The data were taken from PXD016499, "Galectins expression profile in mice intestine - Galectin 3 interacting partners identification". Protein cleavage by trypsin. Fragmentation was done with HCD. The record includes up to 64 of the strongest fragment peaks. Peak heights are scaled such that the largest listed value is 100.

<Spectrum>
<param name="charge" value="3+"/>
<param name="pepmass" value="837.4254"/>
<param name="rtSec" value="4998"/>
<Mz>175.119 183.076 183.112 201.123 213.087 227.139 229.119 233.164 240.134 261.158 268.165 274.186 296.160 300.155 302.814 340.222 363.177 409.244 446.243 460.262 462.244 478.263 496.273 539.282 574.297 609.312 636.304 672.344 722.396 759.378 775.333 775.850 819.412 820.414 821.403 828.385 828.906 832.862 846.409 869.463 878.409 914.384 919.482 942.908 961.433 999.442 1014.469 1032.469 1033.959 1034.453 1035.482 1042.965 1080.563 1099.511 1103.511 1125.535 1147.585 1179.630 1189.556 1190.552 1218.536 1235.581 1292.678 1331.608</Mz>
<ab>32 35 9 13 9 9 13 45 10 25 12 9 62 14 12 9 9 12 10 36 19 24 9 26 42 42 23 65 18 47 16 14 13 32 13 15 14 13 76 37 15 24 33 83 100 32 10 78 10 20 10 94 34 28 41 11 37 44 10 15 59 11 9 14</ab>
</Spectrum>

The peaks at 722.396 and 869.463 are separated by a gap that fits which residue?
Here the gap is 147.067, a match for phenylalanine (F) with its residue mass of 147.068.

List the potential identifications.
FLPGAHVFPGGVLDAADSSPDWVR
Posterior probability: 90%
Competing matches: none

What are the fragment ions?
175.119 (y1); 201.123 (internal LD-CO); 213.087 (internal PD); 229.119 (internal LD); 233.164 (a2); 261.158 (b2); 268.165 (internal LPG); 274.186 (y2); 300.155 (internal LDA); 363.177 (internal PGAH); 460.262 (y3); 462.244 (internal PGAHV); 539.282 (internal PGGVLD); 609.312 (internal PGAHVF); 672.344 (y5); 722.396 (b7); 759.378 (y6); 821.403 (y16++); 846.409 (y7); 869.463 (b8); 961.433 (y8); 1014.469 (y9-H2O); 1032.469 (y9); 1080.563 (b11); 1103.511 (y10); 1125.535 (y22++); 1179.630 (b12); 1218.536 (y11); 1331.608 (y12)

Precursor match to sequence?
By calculation the m/z is 837.4203, which means an error of +6.1 ppm.

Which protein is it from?
Acyl-coenzyme A diphosphatase NUDT19 (Nudt19, P11930), residues 40 to 63.

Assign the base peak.
That peak, m/z 961.433, is y8: the last 8 residues (DSSPDWVR), charge 1+.

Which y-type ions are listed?
y1, y2, y3, y5, y6, y7, y8, y9, y10, y11, y12, y16 and y22.